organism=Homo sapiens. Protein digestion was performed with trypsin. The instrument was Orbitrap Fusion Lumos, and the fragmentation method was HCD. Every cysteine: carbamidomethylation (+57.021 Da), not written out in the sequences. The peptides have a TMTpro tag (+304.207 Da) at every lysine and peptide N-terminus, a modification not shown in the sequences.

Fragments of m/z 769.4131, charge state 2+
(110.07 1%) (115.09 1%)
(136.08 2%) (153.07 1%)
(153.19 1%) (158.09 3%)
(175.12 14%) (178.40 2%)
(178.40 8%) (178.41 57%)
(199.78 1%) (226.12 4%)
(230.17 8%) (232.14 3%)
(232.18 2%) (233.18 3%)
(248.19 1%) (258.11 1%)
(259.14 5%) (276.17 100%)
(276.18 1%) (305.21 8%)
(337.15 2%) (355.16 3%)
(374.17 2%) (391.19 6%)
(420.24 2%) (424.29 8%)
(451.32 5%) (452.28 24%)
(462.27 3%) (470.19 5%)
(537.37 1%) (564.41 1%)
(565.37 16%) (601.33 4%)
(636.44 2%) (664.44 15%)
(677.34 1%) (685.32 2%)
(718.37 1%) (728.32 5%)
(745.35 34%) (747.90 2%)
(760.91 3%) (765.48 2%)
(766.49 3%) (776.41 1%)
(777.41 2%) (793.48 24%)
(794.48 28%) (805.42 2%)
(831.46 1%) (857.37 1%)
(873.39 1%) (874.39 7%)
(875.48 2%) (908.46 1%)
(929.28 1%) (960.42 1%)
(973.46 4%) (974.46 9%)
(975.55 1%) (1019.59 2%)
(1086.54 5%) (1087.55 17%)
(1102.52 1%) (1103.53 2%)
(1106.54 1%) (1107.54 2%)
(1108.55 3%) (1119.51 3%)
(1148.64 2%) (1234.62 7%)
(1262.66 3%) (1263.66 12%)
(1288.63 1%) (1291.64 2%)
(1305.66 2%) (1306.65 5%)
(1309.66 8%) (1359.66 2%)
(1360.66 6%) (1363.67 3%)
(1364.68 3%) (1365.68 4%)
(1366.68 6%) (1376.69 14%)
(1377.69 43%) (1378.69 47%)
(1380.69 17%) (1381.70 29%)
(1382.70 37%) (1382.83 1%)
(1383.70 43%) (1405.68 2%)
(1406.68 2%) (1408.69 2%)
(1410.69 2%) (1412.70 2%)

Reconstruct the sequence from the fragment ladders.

The 2+ precursor at m/z 769.4131 corresponds to a neutral mass of 1536.812 Da.

y fragments, read from the C-terminus, starting with one water and one proton (19.018):
y1 175.12: +156.10 = R
y2 276.17: +101.05 = T
y3 391.19: +115.02 = D
y? 745.35: +354.16 = a gap of unknown composition
y? 874.39: +129.04 = E
y? 973.46: +99.07 = V
y? 1086.54: +113.08 = L/I
Remainder from the last y ion to MH+: 451.28 = F with the terminal +304.21

Reading from the N-terminal end, the b series starts at a proton (1.007):
b1 452.28: +451.27 = F with the terminal +304.21
b2 565.37: +113.09 = L/I
b3 664.44: +99.07 = V
b4 793.48: +129.04 = E
b? 1262.66: +469.18 = a gap of unknown composition
MH+ less water exceeds the last b ion by 257.15, corresponding to possibly R + T (order not shown)

The steps fix FLVE<gap 354.16>DTR, where a mass stands for residues that they leave open. Each L may be isoleucine.

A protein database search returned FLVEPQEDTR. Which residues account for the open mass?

354.16: PQE, 354.154 by calculation
The whole peptide comes to 1536.811 Da, against 1536.812 measured.

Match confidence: 0.99
Peak identities: 158.09 -> y1-NH3, 175.12 -> y1, 259.14 -> y2-NH3, 276.17 -> y2, 305.21 -> cleaved tag, 337.15 -> int(EPQ-H2O), 355.16 -> int(EPQ), 374.17 -> y3-NH3, 391.19 -> y3, 424.29 -> a1, 452.28 -> b1, 470.19 -> int(PQED), 537.37 -> a2, 565.37 -> b2, 636.44 -> a3, 664.44 -> b3, 728.32 -> y6-NH3, 745.35 -> y6, 765.48 -> a4, 793.48 -> b4, 874.39 -> y7, 973.46 -> y8, 1086.54 -> y9, 1262.66 -> b8